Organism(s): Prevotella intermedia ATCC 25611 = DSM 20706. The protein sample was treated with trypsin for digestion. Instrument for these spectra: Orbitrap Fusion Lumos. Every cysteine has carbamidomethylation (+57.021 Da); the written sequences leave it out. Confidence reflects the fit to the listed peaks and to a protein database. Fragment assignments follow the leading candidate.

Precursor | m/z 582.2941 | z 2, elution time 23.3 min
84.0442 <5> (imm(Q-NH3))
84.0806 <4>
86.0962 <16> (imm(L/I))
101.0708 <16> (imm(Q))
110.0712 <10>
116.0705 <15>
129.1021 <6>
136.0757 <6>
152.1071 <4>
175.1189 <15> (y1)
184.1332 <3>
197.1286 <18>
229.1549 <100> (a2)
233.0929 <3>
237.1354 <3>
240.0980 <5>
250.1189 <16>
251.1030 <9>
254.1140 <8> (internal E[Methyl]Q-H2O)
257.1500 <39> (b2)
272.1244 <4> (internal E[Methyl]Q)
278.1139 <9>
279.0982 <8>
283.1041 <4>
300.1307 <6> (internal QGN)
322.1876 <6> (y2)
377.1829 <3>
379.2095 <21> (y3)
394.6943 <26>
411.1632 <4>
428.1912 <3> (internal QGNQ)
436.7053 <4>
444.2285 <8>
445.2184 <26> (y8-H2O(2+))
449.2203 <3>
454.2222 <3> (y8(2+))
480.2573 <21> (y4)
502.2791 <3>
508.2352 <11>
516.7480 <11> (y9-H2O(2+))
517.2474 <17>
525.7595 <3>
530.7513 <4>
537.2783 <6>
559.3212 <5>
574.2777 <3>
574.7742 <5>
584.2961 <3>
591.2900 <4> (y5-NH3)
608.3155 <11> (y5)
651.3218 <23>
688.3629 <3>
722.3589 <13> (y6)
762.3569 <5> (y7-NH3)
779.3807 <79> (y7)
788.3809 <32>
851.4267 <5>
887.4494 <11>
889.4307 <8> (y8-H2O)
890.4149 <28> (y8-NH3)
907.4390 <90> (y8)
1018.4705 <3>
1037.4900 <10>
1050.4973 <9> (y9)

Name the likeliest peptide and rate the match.
LE[Methyl]QGNQTGFR, probability 90%

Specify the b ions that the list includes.
b2.

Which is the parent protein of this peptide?
Right handed beta helix domain-containing protein (PIOMA14_I_1603, A0A0S3UKV2), residues 84 to 93 (shared; other genes: 13).

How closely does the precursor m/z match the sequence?
Error in ppm: +0.5 (calculated m/z 582.2938).